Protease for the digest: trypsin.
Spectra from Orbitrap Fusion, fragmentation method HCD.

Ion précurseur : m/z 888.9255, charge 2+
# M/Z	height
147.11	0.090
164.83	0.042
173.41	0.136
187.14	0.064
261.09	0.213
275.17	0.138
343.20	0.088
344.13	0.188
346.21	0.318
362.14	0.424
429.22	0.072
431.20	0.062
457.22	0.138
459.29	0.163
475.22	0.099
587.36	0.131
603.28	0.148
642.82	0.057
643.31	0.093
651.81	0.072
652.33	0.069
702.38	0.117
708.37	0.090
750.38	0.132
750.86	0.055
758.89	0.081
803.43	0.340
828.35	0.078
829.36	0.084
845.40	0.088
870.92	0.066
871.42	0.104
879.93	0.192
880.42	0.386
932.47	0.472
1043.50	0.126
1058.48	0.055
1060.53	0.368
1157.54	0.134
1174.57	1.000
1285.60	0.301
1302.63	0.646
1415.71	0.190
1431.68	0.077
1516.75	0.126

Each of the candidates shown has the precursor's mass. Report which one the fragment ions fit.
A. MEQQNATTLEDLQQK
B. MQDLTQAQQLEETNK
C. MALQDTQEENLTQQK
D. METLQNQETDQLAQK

The answer is D. Matched b and y ions by option: 5 for A, 3 for B, 2 for C and 21 for D.

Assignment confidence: confident, 99%
Ion assignments: 147.11 [y1], 261.09 [b2], 275.17 [y2], 343.20 [int TLQ], 344.13 [b3-H2O], 346.21 [y3], 362.14 [b3], 457.22 [b4-H2O], 459.29 [y4], 475.22 [b4], 587.36 [y5], 603.28 [b5], 642.82 [y11-H2O^2], 643.31 [y11-NH3^2], 651.81 [y11^2], 702.38 [y6], 708.37 [y12^2], 750.38 [y13-NH3^2], 758.89 [y13^2], 803.43 [y7], 828.35 [b7-NH3], 845.40 [b7], 879.93 [p-H2O^2], 880.42 [p-NH3^2], 932.47 [y8], 1043.50 [y9-NH3], 1060.53 [y9], 1157.54 [y10-NH3], 1174.57 [y10], 1285.60 [y11-NH3], 1302.63 [y11], 1415.71 [y12], 1516.75 [y13]